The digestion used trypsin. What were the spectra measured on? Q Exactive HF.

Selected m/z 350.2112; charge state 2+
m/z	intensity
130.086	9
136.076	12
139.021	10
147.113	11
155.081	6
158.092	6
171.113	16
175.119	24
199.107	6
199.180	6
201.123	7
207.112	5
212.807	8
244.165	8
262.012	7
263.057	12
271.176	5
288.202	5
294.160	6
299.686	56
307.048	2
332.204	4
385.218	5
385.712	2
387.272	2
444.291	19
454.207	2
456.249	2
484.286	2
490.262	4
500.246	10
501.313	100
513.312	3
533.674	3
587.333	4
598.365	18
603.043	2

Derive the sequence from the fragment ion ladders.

The neutral mass is 698.408 Da for the 2+ precursor at m/z 350.2112.

y ladder, starting at 19.018 for water plus a proton, read from the C-terminus:
y1 175.119: +156.101 = R
y2 288.202: +113.083 = L/I
y3 387.272: +99.070 = V
y4 444.291: +57.019 = G
y5 501.313: +57.022 = G
y6 598.365: +97.052 = P
The whole peptide (MH+) lies 101.05 above the last y ion, matching T

The matched sequence, TPGGVLR, has a theoretical mass of 698.408 Da. Note that the steps do not separate L from I.

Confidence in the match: almost certain
Marked peaks:
- internal-PG, 155.08
- y1-NH3+, 158.09
- a2+, 171.11
- y1+, 175.12
- b2+, 199.11
- y2-NH3+, 271.18
- y2+, 288.20
- y6++, 299.69
- y3+, 387.27
- y4+, 444.29
- y5-NH3+, 484.29
- y5+, 501.31
- y6+, 598.37